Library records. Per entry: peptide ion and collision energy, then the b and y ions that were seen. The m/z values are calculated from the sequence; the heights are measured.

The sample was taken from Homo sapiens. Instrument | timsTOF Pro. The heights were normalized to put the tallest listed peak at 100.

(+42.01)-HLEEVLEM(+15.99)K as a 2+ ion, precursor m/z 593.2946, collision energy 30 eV
422.2034	43	b3
423.1908	83	y3
536.2748	41	y4
650.3144	29	b5
763.3985	30	b6
764.3859	51	y6
893.4285	100	y7
1039.4764	32	b8

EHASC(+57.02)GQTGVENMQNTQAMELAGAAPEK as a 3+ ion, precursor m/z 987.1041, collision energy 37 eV
373.2082	58	y3
425.1779	60	b4
444.2453	100	y4
572.3038	58	y6
642.2300	71	b6
643.3409	35	y7
756.4250	35	y8
765.3090	6	b14++
871.3363	54	b8
872.8543	59	b16++
885.4677	49	y9
972.4022	46	b18++
1016.4774	33	y19++
1016.5081	38	y10
1027.4261	42	b10
1156.4688	45	b11
1158.9857	48	b21++
1258.5336	48	b24++
1316.6515	44	y13
1430.6945	14	y14

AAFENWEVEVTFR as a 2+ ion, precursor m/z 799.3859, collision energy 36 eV
290.1499	58	b3
419.1925	62	b4
423.2350	76	y3
522.3035	78	y4
533.2354	45	b5
651.3461	41	y5
719.3148	30	b6
750.4145	52	y6
848.3574	46	b7
879.4570	100	y7
947.4258	35	b8
1065.5364	45	y8
1076.4684	46	b9
1179.5793	10	y9
1308.6219	33	y10

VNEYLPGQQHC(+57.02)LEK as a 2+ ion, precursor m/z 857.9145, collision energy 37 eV
343.1612	100	b3
506.2245	45	b4
619.3086	57	b5
686.3290	28	y5
1096.5204	15	y9

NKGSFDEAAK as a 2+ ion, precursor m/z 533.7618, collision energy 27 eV
387.1987	74	b4
533.2566	100	y5
534.2671	64	b5
680.3250	50	y6
767.3570	86	y7
824.3785	25	y8
849.3737	52	b8

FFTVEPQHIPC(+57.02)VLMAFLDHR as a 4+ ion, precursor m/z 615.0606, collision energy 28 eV
295.1441	38	b2
312.1779	100	y2
344.1823	4	y5++
379.7008	47	y6++
396.1918	59	b3
427.2048	36	y3
445.2211	65	y7++
501.7631	63	y8++
540.2889	40	y4
678.8239	46	b11++
679.8391	48	y11++
687.3573	45	y5
728.3581	34	b12++
736.3810	15	y12++
758.3944	28	y6
804.9105	43	y13++
889.4349	37	y7
981.9875	30	y16++
1002.5189	21	y8
1358.6708	16	y11

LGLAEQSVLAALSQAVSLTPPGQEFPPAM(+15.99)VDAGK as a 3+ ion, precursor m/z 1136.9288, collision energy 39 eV
636.3021	63	y6
778.8743	100	y15++
829.3981	65	y16++
911.5197	32	b9
929.4562	73	y18++
1053.5939	91	b11
1556.7413	40	y15

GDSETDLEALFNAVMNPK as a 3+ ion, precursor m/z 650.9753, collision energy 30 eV
260.0877	72	b3
387.2024	59	y7++
460.7366	100	y8++
489.2490	56	y4
588.3174	62	y5
659.3545	64	y6
718.2890	23	b7
773.3975	70	y7
847.3316	12	b8
918.3687	19	b9
1031.4528	59	b10
1104.5870	22	y10

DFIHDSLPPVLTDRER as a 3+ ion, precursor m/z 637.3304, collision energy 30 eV
257.1264	67	b4++
263.1026	53	b2
376.1867	45	b3
460.2627	6	y3
513.2456	50	b4
541.8013	39	y9++
598.3433	82	y10++
628.2725	100	b5
641.8593	67	y11++
699.3728	54	y12++
715.3046	46	b6
767.9023	47	y13++
925.4414	13	b8
985.5425	13	y8
1082.5953	23	y9